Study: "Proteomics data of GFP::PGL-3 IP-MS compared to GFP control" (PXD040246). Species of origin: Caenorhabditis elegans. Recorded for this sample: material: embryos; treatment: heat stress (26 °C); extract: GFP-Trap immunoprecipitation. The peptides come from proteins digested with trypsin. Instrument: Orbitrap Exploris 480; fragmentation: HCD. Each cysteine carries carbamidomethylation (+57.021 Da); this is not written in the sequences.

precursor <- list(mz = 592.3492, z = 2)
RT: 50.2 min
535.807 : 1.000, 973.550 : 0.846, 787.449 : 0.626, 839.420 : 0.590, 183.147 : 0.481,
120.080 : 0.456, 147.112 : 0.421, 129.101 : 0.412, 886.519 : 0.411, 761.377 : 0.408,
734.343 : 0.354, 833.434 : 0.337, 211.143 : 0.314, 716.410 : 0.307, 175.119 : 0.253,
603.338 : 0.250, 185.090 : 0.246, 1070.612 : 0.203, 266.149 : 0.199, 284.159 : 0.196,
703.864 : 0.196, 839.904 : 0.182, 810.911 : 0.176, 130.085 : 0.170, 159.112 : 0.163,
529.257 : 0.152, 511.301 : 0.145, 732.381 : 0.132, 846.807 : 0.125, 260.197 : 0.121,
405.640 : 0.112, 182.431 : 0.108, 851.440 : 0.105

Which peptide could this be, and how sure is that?
LPSVALDEVLK 99%

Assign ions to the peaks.
147.112 (y(1)), 260.197 (y(2)), 603.338 (y(5)), 716.410 (y(6)), 787.449 (y(7)), 886.519 (y(8)), 973.550 (y(9)), 1070.612 (y(10)), 535.807 (y(10)^2+), 211.143 (b(2)), 129.101 (y(1)-H2O), 130.085 (y(1)-NH3), 183.147 (a(2)), 185.090 (int. PS), 266.149 (int. PSV-H2O), 284.159 (int. PSV)

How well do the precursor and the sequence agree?
We calculate m/z 592.3503, so the error is -1.8 ppm.

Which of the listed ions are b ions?
b2.

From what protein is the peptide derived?
F-box domain-containing protein (CELE_F34D6.1, O17183), residues 53 to 63.